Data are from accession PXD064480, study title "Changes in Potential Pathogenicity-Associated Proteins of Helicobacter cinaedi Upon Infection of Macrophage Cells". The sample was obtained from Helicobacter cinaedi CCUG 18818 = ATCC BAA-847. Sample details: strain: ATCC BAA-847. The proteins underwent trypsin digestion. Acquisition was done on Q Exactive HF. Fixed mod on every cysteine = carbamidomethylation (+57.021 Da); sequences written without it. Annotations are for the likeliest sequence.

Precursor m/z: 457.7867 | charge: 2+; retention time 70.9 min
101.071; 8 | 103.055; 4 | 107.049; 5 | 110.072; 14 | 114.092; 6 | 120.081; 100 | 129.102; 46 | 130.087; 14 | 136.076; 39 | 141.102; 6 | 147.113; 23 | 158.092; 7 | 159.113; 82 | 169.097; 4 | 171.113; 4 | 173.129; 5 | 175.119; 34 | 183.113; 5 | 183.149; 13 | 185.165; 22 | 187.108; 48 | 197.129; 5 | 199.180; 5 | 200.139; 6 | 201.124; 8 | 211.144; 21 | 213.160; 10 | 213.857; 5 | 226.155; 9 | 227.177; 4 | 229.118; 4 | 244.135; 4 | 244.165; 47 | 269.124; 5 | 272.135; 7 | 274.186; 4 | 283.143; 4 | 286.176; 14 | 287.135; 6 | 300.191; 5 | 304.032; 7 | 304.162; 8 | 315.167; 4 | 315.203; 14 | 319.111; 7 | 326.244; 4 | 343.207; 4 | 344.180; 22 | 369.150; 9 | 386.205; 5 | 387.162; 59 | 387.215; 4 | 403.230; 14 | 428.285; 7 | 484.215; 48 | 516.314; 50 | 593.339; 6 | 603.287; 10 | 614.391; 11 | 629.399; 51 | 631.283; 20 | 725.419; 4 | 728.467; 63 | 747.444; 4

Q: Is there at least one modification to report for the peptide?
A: No.

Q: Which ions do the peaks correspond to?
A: y1-NH3+ (158.092), a2+ (159.113), b2-H2O+ (169.097), y1+ (175.119), b2+ (187.108), b3+ (286.176), y2-NH3+ (287.135), y2+ (304.162), y5++ (315.203), VIL internal (326.244), y3-NH3+ (386.205), y3+ (403.230), y4+ (516.314), y5+ (629.399), y6+ (728.467)

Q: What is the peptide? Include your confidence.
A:
* SVVILVER, 99%

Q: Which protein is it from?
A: Small ribosomal subunit protein uS17 (rpsQ, A0AAI8QGD4), residues 23 to 30.

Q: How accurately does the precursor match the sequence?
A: The error is -0.9 ppm relative to the theoretical m/z of 457.7871.